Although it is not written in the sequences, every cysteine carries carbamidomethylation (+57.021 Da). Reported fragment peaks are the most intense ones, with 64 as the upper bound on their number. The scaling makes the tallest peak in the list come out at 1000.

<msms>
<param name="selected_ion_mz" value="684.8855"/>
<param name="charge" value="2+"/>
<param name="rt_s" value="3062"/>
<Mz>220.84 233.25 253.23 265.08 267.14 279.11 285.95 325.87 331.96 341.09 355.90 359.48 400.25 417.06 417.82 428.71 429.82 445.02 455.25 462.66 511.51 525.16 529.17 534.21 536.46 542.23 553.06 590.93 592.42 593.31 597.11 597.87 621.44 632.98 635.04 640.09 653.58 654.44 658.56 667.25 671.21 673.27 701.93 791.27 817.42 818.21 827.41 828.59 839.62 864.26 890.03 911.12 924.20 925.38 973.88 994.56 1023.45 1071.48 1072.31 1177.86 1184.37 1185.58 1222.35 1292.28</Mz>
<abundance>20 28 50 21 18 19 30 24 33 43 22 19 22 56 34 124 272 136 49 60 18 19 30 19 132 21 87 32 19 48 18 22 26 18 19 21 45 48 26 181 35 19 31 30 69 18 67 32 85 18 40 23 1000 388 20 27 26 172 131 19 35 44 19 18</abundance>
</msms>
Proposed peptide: LALFPFGAEIYK
Match confidence: 99%
Competing matches: n/a
PTMs: none
Calculated mass: 1367.7489 Da
Mass error: +5.5 ppm
Share of listed intensity explained: 54%
Bonds covered: 5 of 11
Source protein: Uncharacterized membrane protein YccF (DUF307 family) (C8U37_10467, A0A2T5INR1)
Precursor neutral mass: 1367.756 Da
Residues whose order the peaks leave open: L1-A2, F6-A8, E9-K12
Assignments: 827.41 (y7); 924.20 (y8); 462.66 (y8^2); 1071.48 (y9); 536.46 (y9^2); 1184.37 (y10); 445.02 (b4); 542.23 (b5); 817.42 (b8); 671.21 (b6-H2O); 417.06 (a4); 828.59 (y7 isotope); 925.38 (y8 isotope); 1072.31 (y9 isotope)

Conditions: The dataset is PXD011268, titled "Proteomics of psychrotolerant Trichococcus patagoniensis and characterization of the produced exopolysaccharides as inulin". Sample organism: Trichococcus patagoniensis. Sample details: strain: DSM 18806T; material: cells; treatment: growth at 0 °C; extract: French press lysate, in-gel tryptic digest; fraction: gel slice d. The proteins were cleaved with trypsin. Mass spectrometer: LTQ Orbitrap. Fragmentation method: CID. Fragment tolerance: 0.5 m/z.